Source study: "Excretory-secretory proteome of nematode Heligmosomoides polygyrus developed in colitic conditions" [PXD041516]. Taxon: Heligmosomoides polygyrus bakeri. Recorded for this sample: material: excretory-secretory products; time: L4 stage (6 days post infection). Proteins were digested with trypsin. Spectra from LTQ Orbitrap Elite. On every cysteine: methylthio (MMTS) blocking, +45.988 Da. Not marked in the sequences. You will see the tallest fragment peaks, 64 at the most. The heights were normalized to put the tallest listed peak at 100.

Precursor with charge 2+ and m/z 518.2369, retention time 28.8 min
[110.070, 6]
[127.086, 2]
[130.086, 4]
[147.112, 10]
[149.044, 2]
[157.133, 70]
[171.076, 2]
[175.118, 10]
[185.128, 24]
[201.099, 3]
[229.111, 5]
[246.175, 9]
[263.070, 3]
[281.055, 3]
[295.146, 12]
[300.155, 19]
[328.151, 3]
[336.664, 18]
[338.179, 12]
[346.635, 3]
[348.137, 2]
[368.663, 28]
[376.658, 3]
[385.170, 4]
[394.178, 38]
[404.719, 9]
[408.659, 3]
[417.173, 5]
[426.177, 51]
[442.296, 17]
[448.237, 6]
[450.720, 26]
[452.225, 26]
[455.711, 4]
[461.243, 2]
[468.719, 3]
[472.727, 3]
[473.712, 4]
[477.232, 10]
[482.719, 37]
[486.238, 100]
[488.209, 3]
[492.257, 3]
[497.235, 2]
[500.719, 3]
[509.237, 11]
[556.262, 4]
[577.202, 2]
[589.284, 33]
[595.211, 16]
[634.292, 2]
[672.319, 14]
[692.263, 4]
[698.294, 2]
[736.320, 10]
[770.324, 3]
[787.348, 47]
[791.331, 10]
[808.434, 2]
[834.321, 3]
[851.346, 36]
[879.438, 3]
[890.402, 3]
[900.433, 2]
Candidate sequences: {"ALDM(+15.99)HNYR": "probable, 90%", "AIDM(+15.99)HNYR": "unlikely, 10%"}
The I/L forms fit the peaks equally well.
Precursor mass error: -1.1 ppm
Share of listed intensity explained: 79%
Bonds covered: 7 of 7
Annotation, assuming the first:
  110.07 imm H
  157.13 a2+
  175.12 y1+
  185.13 b2+
  263.07 int DM(+15.99)
  295.15 y4++
  300.16 b3+
  336.66 y5-CH4SO++
  338.18 y2+
  368.66 y5++
  394.18 y6-CH4SO++
  417.17 y6-H2O++
  426.18 y6++
  450.72 y7-CH4SO++
  452.23 y3+
  473.71 y7-H2O++
  482.72 y7++
  486.24 parent-CH4SO++
  509.24 parent-H2O++
  589.28 y4+
  634.29 b6-CH4SO+
  672.32 y5-CH4SO+
  698.29 b6+
  736.32 y5+
  787.35 y6-CH4SO+
  834.32 y6-NH3+
  851.35 y6+
  900.43 y7-CH4SO+